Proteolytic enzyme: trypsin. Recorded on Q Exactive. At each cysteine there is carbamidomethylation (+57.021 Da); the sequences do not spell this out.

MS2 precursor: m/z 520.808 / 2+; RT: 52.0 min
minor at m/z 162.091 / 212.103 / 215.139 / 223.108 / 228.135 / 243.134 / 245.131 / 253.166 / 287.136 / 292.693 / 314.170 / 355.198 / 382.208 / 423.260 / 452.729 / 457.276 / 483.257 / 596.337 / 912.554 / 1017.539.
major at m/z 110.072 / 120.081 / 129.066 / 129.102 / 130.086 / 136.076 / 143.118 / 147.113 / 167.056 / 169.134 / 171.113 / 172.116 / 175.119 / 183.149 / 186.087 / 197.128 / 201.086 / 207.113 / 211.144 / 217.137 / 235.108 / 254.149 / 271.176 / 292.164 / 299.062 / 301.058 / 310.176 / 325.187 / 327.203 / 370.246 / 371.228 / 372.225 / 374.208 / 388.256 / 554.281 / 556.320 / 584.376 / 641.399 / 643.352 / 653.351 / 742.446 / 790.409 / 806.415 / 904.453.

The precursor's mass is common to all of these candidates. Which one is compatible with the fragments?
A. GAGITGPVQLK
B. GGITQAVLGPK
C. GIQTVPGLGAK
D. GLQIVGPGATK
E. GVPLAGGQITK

Select A (GAGITGPVQLK).

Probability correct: 0.99
Explained peaks: b2 at 129.066 | y1-H2O at 129.102 | y1-NH3 at 130.086 | y1 at 147.113 | b3 at 186.087 | internal GPV at 254.149 | y5 2+ at 292.693 | internal PVQ at 325.187 | internal TGPV at 355.198 | y3-H2O at 370.246 | y3-NH3 at 371.228 | b5-H2O at 382.208 | y3 at 388.256 | y5 at 584.376 | y6 at 641.399 | y7 at 742.446 | y9 at 912.554
Probable co-eluting peptide: MLEAVLNHVNHGAR [z=3] - y1 at 175.119 | b2 at 245.131 | y5 at 554.281 | y6 at 653.351 | y7 at 790.409 | y8 at 904.453 | y9 at 1017.539